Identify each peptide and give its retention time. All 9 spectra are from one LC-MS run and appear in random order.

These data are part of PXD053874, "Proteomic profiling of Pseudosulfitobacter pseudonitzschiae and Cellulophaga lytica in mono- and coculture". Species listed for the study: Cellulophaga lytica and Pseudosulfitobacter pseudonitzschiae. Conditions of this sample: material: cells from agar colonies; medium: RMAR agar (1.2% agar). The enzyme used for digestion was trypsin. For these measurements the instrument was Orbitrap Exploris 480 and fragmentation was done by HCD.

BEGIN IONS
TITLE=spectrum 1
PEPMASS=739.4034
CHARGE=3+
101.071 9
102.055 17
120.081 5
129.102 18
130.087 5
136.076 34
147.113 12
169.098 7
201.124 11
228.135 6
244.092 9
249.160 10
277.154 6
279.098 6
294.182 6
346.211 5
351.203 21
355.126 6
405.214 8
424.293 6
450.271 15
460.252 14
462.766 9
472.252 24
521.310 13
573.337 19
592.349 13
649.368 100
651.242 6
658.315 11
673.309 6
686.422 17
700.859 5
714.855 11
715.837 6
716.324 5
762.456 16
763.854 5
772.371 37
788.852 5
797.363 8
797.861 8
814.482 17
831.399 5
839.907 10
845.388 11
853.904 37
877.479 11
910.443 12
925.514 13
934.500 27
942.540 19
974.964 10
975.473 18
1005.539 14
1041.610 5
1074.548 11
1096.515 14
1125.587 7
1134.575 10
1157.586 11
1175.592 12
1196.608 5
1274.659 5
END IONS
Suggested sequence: GSYDEVKPVVTVQQILNAQK
How sure: 99%
Fragment annotation:
- 101.071: Q immonium
- 102.055: E immonium
- 129.102: y1-H2O
- 130.087: y1-NH3
- 136.076: Y immonium
- 147.113: y1
- 346.211: y3
- 424.293: int(VKPV)
- 460.252: y4
- 521.310: y9(2+)
- 573.337: y5
- 686.422: y6
- 814.482: y7
- 925.514: y8-NH3
- 942.540: y8
- 975.473: b9
- 1041.610: y9
- 1074.548: b10
- 1157.586: b11-H2O
- 1175.592: b11
- 1274.659: b12
Apparently also in the isolation window: IYQMHSNKQNAIDYIEAGDIGAAVGFK/4 at m/z 739.12, with b2 277.154, y2 294.182, y3 351.203, b3 405.214, y4 450.271, y6 592.349, y7 649.368, b5 673.309, y8 762.456, y9 877.479, y10 934.500, y11 1005.539, y12 1134.575
Eluted at 35.9 min

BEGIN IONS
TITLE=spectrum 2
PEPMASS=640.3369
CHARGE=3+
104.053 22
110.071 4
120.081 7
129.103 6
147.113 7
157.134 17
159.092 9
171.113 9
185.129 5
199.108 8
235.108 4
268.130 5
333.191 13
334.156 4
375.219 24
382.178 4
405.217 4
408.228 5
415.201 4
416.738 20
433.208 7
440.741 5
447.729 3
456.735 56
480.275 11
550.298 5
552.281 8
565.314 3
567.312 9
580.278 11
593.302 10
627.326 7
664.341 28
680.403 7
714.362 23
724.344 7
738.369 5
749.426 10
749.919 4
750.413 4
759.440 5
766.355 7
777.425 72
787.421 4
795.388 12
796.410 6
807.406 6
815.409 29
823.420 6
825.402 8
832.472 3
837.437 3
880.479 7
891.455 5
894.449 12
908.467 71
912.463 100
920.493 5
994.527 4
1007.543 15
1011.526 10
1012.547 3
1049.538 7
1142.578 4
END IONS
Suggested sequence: AILDHNLMVPTSFFWK
How sure: 99%
Fragment annotation:
- 104.053: M immonium
- 110.071: H immonium
- 120.081: F immonium
- 129.103: y1-H2O
- 147.113: y1
- 157.134: a2
- 159.092: W immonium
- 171.113: int(PT-CO)
- 185.129: b2
- 199.108: int(PT)
- 235.108: int(SF)
- 333.191: y2
- 334.156: int(FW)
- 382.178: int(SFF)
- 433.208: int(PTSF)
- 447.729: y7-H2O(2+)
- 456.735: y7(2+)
- 550.298: b5
- 580.278: int(PTSFF)
- 627.326: y4
- 664.341: b6
- 714.362: y5
- 749.426: a7
- 766.355: int(PTSFFW)
- 777.425: b7
- 815.409: y6
- 894.449: y7-H2O
- 908.467: b8
- 912.463: y7
- 1007.543: b9
- 1011.526: y8
- 1142.578: y9
Eluted at 44.7 min

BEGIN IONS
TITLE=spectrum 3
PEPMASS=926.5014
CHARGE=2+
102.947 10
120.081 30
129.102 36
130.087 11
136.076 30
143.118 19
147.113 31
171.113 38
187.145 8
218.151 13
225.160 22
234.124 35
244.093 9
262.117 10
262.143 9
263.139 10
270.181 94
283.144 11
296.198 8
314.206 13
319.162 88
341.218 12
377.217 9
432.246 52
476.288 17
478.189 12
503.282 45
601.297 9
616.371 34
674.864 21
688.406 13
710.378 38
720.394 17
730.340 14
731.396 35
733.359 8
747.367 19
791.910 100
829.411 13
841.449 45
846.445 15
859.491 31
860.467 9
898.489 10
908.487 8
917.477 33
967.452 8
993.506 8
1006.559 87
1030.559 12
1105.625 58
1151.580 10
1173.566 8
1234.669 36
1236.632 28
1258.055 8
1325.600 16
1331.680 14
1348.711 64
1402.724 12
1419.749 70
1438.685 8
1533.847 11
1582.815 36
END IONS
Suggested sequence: GLVYANEVFKDIAIGDK
How sure: 99%
Fragment annotation:
- 120.081: F immonium
- 129.102: y1-H2O
- 130.087: y1-NH3
- 136.076: Y immonium
- 143.118: a2
- 147.113: y1
- 171.113: b2
- 244.093: int(NE)
- 262.143: y2
- 263.139: int(VY)
- 270.181: b3
- 319.162: y3
- 432.246: y4
- 503.282: y5
- 601.297: b6-NH3
- 616.371: y6
- 674.864: y12(2+)
- 710.378: y13(2+)
- 730.340: b7-NH3
- 731.396: y7
- 747.367: b7
- 791.910: y14(2+)
- 829.411: b8-NH3
- 841.449: y15(2+)
- 846.445: b8
- 859.491: y8
- 993.506: b9
- 1006.559: y9
- 1105.625: y10
- 1234.669: y11
- 1236.632: b11
- 1348.711: y12
- 1402.724: b13-H2O
- 1419.749: y13
- 1533.847: b14
- 1582.815: y14
Eluted at 37.8 min

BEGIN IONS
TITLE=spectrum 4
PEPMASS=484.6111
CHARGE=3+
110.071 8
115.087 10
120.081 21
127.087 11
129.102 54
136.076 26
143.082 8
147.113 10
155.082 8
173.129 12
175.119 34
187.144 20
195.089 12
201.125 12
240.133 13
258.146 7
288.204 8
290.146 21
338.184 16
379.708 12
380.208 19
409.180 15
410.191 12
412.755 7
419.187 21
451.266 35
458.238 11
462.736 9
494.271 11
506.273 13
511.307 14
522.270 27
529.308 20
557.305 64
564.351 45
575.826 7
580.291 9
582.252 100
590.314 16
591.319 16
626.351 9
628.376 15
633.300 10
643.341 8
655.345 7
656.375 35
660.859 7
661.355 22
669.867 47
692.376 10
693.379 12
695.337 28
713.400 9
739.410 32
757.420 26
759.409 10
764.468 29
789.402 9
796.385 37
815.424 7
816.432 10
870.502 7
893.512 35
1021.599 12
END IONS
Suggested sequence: ISTEKETVIYIR
How sure: 99%
Fragment annotation:
- 136.076: Y immonium
- 173.129: a2
- 175.119: y1
- 201.125: b2
- 288.204: y2
- 451.266: y3
- 511.307: y8(2+)
- 564.351: y4
- 575.826: y9(2+)
- 626.351: y10(2+)
- 660.859: y11-H2O(2+)
- 661.355: y11-NH3(2+)
- 669.867: y11(2+)
- 764.468: y6
- 789.402: b7
- 893.512: y7
- 1021.599: y8
Apparently also in the isolation window: GHVDLLGPASEVQK/3 at m/z 483.93, with y1 147.113, b2 195.089, b4 409.180, b5 522.270, y5 590.314, b7 692.376, y8 815.424
Eluted at 22.8 min

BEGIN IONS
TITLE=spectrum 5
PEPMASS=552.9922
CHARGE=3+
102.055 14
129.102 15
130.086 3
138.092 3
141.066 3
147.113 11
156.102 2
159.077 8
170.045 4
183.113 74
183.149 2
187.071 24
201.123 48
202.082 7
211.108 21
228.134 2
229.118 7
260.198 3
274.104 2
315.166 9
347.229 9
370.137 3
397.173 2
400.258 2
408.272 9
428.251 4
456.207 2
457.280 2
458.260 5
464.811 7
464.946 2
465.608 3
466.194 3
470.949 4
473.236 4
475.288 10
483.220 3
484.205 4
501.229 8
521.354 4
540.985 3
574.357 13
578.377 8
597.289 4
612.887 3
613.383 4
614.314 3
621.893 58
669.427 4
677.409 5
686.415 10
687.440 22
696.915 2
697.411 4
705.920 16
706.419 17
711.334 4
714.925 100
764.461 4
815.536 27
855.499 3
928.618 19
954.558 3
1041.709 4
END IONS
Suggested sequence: EVGESNLIKLVQSLK
How sure: 99%
Fragment annotation:
- 102.055: a1
- 129.102: y1-H2O
- 130.086: y1-NH3
- 147.113: y1
- 159.077: int(GE-CO)
- 187.071: int(GE)
- 201.123: a2
- 202.082: int(SN)
- 211.108: b2-H2O
- 228.134: int(NL)
- 229.118: b2
- 260.198: y2
- 274.104: int(GES)
- 315.166: int(SNL)
- 347.229: y3
- 397.173: b4-H2O
- 408.272: y7(2+)
- 428.251: int(SNLI)
- 457.280: y4-H2O
- 458.260: y4-NH3
- 464.811: y8(2+)
- 475.288: y4
- 484.205: b5-H2O
- 521.354: y9(2+)
- 574.357: y5
- 578.377: y10(2+)
- 612.887: y11-H2O(2+)
- 613.383: y11-NH3(2+)
- 621.893: y11(2+)
- 669.427: y6-H2O
- 677.409: y12-H2O(2+)
- 686.415: y12(2+)
- 687.440: y6
- 705.920: y13-H2O(2+)
- 706.419: y13-H2O(2+) M+1
- 711.334: b7-H2O
- 714.925: y13(2+)
- 764.461: y14(2+)
- 815.536: y7
- 928.618: y8
- 1041.709: y9
Eluted at 41.8 min

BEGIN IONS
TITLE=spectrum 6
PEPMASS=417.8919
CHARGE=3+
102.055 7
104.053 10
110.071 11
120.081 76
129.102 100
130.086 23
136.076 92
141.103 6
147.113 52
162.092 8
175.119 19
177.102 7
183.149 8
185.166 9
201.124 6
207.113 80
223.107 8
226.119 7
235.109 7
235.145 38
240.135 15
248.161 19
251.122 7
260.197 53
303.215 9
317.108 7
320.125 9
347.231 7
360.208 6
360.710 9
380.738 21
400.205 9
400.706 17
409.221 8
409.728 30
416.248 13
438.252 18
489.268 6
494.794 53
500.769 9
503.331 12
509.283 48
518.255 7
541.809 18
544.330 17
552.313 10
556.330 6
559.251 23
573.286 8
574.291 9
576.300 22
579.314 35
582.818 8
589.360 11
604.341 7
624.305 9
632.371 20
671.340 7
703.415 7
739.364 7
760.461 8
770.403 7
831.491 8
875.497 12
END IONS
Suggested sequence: SFGENKELVTK
How sure: 99%
Fragment annotation:
- 102.055: E immonium
- 120.081: F immonium
- 129.102: y1-H2O
- 130.086: y1-NH3
- 147.113: y1
- 207.113: a2
- 235.109: b2
- 248.161: y2
- 347.231: y3
- 416.248: y7(2+)
- 500.769: y9-NH3(2+)
- 509.283: y9(2+)
- 582.818: y10(2+)
- 589.360: y5
- 831.491: y7
Eluted at 14.5 min

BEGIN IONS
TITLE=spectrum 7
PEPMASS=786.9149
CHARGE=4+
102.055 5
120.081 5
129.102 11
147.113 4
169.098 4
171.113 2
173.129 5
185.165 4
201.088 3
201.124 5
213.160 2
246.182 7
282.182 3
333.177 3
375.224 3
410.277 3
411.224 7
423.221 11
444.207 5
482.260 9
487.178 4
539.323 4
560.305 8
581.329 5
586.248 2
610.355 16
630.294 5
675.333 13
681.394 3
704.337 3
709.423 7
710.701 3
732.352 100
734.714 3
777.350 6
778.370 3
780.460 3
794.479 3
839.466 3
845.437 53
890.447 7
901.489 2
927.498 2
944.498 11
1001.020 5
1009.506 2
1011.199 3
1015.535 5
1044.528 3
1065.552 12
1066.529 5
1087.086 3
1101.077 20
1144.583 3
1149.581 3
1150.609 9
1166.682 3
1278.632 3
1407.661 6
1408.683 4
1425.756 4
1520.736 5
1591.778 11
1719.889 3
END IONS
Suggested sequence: LSDQWFLKMEELAKPAIEAVLGDNAEVK
How sure: 99%
Fragment annotation:
- 102.055: E immonium
- 120.081: F immonium
- 129.102: y1-H2O
- 147.113: y1
- 169.098: int(PA)
- 171.113: int(AV)
- 173.129: a2
- 185.165: int(VL-CO)
- 201.088: int(EA)
- 201.124: b2
- 213.160: int(VL)
- 246.182: y2
- 282.182: int(PAI)
- 375.224: y3
- 410.277: int(LAKP)
- 411.224: int(PAIE)
- 423.221: y8(2+)
- 444.207: b4
- 482.260: int(PAIEA)
- 560.305: y5
- 581.329: int(PAIEAV)
- 630.294: b5
- 675.333: y6
- 704.337: b11(2+)
- 710.701: b18(3+)
- 732.352: y7
- 777.350: b6
- 845.437: y8
- 890.447: b7
- 944.498: y9
- 1001.020: b17(2+)
- 1011.199: y27(3+)
- 1015.535: y10
- 1065.552: b18(2+)
- 1101.077: b19(2+)
- 1144.583: y11
- 1149.581: b9
- 1150.609: b20(2+)
- 1278.632: b10
- 1407.661: b11
- 1425.756: y14
- 1520.736: b12
- 1591.778: b13
- 1719.889: b14
Eluted at 56.2 min

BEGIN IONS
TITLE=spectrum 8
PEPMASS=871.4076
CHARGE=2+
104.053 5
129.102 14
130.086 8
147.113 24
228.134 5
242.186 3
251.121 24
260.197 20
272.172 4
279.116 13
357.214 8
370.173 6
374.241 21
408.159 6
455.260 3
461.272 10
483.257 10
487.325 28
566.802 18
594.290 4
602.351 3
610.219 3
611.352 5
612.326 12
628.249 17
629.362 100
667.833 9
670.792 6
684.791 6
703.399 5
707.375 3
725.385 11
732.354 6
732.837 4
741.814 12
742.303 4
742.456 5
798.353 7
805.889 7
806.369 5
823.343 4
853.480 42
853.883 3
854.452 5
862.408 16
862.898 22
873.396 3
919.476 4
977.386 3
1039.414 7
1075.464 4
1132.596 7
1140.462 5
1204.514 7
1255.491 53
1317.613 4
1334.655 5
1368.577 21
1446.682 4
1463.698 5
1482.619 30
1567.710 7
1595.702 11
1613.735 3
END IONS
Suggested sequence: MFESDGRSETDLNLK
How sure: 99%
Fragment annotation:
- 104.053: M immonium
- 129.102: y1-H2O
- 130.086: y1-NH3
- 147.113: y1
- 228.134: int(LN)
- 242.186: y2-H2O
- 251.121: a2
- 260.197: y2
- 279.116: b2
- 357.214: y3-NH3
- 374.241: y3
- 408.159: b3
- 487.325: y4
- 566.802: y10(2+)
- 602.351: y5
- 610.219: b5
- 628.249: b11(2+)
- 667.833: y12(2+)
- 684.791: b12(2+)
- 703.399: y6
- 732.354: y13(2+)
- 741.814: b13(2+)
- 798.353: b14(2+)
- 805.889: y14(2+)
- 823.343: b7
- 862.408: precursor-H2O(2+)
- 862.898: precursor-NH3(2+)
- 919.476: y8
- 1039.414: b9
- 1132.596: y10
- 1140.462: b10
- 1255.491: b11
- 1334.655: y12
- 1368.577: b12
- 1446.682: y13-NH3
- 1463.698: y13
- 1482.619: b13
- 1567.710: a14
- 1595.702: b14
Eluted at 23.1 min

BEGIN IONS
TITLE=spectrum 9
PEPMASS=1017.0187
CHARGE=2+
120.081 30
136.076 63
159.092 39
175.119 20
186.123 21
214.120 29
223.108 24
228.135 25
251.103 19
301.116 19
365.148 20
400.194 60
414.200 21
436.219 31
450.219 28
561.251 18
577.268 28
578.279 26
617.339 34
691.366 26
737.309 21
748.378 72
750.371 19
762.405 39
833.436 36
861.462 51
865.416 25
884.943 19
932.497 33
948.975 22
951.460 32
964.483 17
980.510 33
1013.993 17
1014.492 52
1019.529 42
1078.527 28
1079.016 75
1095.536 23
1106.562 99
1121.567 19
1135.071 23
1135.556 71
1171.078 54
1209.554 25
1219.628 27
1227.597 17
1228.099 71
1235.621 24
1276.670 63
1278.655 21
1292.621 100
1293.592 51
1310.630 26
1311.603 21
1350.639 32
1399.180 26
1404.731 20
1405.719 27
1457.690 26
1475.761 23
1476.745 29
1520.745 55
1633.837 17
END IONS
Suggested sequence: NVWLGLDNGINFINNSSR
How sure: 99%
Fragment annotation:
- 120.081: F immonium
- 159.092: W immonium
- 175.119: y1
- 186.123: a2
- 214.120: b2
- 400.194: b3
- 577.268: y5
- 951.460: y8
- 1121.567: y10
- 1235.621: y11
- 1350.639: y12
- 1520.745: y14
- 1633.837: y15
Eluted at 44.1 min